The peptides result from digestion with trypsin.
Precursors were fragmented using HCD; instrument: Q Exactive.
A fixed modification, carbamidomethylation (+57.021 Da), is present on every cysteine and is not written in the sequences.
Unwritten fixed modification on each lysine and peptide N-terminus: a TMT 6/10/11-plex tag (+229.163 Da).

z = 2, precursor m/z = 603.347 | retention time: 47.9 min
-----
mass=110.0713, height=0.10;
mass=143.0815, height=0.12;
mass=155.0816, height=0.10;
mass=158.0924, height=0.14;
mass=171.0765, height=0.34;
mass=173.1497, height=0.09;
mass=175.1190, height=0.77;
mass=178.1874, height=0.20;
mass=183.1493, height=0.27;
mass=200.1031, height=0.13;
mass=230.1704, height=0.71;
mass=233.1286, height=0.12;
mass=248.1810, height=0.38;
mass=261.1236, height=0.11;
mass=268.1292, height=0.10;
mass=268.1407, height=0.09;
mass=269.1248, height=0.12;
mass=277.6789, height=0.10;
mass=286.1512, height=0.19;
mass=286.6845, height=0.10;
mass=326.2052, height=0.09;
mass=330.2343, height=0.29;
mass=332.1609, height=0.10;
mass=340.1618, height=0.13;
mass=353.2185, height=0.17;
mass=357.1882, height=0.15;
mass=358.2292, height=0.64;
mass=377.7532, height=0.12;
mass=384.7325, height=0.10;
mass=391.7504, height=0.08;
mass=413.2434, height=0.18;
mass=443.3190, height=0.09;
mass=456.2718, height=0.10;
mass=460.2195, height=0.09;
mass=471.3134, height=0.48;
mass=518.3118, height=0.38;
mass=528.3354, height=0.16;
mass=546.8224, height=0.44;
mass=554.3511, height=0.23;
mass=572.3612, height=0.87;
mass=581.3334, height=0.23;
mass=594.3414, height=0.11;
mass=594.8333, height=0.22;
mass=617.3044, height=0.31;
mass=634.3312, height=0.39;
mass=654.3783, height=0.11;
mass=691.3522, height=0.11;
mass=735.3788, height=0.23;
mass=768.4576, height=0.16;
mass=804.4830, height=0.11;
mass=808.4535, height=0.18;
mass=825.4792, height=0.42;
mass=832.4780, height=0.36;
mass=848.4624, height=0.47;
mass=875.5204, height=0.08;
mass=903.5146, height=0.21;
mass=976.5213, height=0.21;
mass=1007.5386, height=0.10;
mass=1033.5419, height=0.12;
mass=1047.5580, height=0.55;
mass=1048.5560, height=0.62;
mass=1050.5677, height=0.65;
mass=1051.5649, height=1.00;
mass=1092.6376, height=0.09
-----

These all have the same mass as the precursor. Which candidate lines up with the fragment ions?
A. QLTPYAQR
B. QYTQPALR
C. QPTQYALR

Answer: A, QLTPYAQR.

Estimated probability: 99%
Fragment ions:
158.0924	y(1)-NH3
175.1190	y(1)
230.1704	intact tag
286.1512	y(2)-NH3
330.2343	a(1)
332.1609	PYA internal
357.1882	y(3)-NH3
358.2292	b(1)
443.3190	a(2)
460.2195	PYAQ internal
471.3134	b(2)
554.3511	b(3)-H2O
572.3612	b(3)
594.3414	parent-H2O++
594.8333	parent-NH3++
617.3044	y(5)-NH3
634.3312	y(5)
735.3788	y(6)
804.4830	a(5)
832.4780	b(5)
848.4624	y(7)
875.5204	a(6)
903.5146	b(6)